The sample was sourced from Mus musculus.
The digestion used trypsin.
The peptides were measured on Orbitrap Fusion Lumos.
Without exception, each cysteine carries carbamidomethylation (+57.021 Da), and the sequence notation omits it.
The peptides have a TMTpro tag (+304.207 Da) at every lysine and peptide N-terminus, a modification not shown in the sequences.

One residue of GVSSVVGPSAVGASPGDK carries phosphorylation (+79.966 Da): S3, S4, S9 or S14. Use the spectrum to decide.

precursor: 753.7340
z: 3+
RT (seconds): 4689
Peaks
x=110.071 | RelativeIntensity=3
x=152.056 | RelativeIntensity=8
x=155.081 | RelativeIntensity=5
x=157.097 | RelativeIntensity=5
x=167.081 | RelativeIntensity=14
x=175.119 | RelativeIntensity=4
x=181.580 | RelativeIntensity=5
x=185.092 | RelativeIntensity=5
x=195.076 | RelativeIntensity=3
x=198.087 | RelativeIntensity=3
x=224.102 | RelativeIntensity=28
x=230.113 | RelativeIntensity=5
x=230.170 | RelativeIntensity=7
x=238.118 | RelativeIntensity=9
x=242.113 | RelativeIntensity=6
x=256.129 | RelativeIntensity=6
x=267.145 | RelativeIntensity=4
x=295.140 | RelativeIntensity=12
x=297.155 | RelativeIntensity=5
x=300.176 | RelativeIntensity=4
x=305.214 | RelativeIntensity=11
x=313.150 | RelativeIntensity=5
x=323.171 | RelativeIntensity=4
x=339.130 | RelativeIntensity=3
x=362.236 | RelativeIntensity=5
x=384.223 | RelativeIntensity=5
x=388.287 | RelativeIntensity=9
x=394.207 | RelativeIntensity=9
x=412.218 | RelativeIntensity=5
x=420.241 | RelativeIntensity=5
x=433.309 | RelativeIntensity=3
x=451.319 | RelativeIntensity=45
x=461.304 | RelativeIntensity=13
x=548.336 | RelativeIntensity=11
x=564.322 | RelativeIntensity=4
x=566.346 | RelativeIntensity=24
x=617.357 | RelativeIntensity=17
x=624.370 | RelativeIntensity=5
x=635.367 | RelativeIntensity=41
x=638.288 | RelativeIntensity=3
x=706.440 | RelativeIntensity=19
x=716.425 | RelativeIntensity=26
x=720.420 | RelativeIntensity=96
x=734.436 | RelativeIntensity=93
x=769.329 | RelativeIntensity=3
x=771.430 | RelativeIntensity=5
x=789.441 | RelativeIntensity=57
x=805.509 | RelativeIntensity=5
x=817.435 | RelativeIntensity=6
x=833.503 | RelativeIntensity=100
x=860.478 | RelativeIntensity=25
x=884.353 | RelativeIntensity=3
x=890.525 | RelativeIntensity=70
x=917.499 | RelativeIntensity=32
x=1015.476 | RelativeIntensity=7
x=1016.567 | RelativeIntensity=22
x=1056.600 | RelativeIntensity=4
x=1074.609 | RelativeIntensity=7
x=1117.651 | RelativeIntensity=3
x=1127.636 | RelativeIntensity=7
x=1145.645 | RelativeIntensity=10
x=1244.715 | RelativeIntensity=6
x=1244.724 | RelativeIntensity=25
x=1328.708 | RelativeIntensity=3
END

S14 is the modified position, so the peptide reads GVSSVVGPSAVGAS[Phospho]PGDK. The observation of y7 at 1015.476, b9 at 1074.609 and b10 at 1145.645 is consistent with S14 and inconsistent with S9. Agreement with b5 at 734.436, b6 at 833.503 and b7 at 890.525 is found for S14 but not for S4. b5 at 734.436, b6 at 833.503 and b7 at 890.525 can be explained by S14 but not by S3.

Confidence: very high, 99%
Assignments:
y1 +K: 451.319
y2 +D: 566.346
y4 +PG: 720.420
y7 +GAS[Phospho]: 1015.476
b1 +G: 362.236
b2 +V: 461.304
b3 +S: 548.336
b4 +S: 635.367
b5 +V: 734.436
b6 +V: 833.503
b7 +G: 890.525
b9 +PS: 1074.609
b10 +A: 1145.645
b11 +V: 1244.715
y5-H3PO4: 789.441
y6-H3PO4: 860.478
y7-H3PO4: 917.499
y8-H3PO4: 1016.567
y12-H3PO4: 1328.708
b4-H2O: 617.357
b5-H2O: 716.425
b9-H2O: 1056.600
b10-H2O: 1127.636
a2: 433.309
a5: 706.440
a6: 805.509
a10: 1117.651
internal GP: 155.081
internal VG: 157.097
internal PS-H2O: 167.081
internal PS: 185.092
internal GPS-H2O: 224.102
internal PSA-H2O: 238.118
internal GPS: 242.113
internal PSA: 256.129
internal GPSA: 313.150
internal PSAVG: 412.218
whole tag: 305.214